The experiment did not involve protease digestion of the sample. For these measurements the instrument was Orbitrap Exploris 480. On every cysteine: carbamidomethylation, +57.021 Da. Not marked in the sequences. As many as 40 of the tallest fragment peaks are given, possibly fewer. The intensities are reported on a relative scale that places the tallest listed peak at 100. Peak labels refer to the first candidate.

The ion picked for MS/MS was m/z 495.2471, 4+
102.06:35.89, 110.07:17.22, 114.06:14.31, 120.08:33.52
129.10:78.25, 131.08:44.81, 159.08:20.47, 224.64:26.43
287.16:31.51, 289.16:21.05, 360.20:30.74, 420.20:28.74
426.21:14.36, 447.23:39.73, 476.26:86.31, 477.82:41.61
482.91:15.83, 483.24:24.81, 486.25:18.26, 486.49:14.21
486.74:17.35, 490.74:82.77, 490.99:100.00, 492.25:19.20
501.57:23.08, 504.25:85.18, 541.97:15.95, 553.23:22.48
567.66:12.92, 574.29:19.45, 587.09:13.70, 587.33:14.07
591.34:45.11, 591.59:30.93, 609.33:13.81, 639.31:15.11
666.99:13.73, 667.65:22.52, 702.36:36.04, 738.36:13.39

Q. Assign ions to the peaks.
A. 289.16 [y2] | 360.20 [y3] | 447.23 [y4] | 504.25 [y5] | 574.29 [y10 2+] | 426.21 [y11 3+] | 501.57 [y13 3+] | 476.26 [b4] | 287.16 [b5 2+] | 702.36 [b6] | 486.25 [y5-H2O] | 120.08 [b2-NH3 2+] | 490.74 [prec-H2O 4+] | 490.99 [prec-NH3 4+] | 131.08 [internal-SA-CO] | 159.08 [internal-SA] | 102.06 [imm. E]

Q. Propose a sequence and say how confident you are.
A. VRGYPEEKKEEEGSANR - almost certain, 99%

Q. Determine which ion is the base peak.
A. Identity of m/z 490.99: prec-NH3 4+ - the whole peptide after loss of ammonia.